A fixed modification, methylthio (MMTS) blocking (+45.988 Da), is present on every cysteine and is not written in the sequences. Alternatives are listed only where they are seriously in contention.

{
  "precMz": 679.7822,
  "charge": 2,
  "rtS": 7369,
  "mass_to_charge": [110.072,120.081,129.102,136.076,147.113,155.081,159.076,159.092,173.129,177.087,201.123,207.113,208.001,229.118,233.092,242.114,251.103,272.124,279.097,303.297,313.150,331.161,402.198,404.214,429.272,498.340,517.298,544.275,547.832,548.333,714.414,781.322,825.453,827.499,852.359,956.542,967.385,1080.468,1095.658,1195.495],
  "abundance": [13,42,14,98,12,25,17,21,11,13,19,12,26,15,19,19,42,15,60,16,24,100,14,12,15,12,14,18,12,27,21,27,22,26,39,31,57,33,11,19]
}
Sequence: YDLDACDIQEK
Confidence in the match: 99%
PTMs: only the fixed ones
Formula: C56H87N13O22S2
Explained intensity: 41%
Backbone bonds with an ion: 8 of 10
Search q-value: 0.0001
Fragment annotation: 147.113: y(1) | 404.214: y(3) | 517.298: y(4) | 781.322: y(6) | 852.359: y(7) | 967.385: y(8) | 1080.468: y(9) | 1195.495: y(10) | 279.097: b(2) | 129.102: y(1)-H2O | 251.103: a(2) | 136.076: immonium Y

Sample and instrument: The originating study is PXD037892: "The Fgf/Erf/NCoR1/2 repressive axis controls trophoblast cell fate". The biological source of the sample is Mus musculus. Sample conditions: strain: TSGFP trophoblast stem cell line; material: trophoblast stem cells; genotype: Tbl1x-3xFlag overexpression; treatment: PD0325901; dose: 3 µM; extract: anti-FLAG co-immunoprecipitation of nuclear extract, on-bead digest; method: Q Exactive HF. Proteolysis was carried out with trypsin. The fragmentation method was HCD.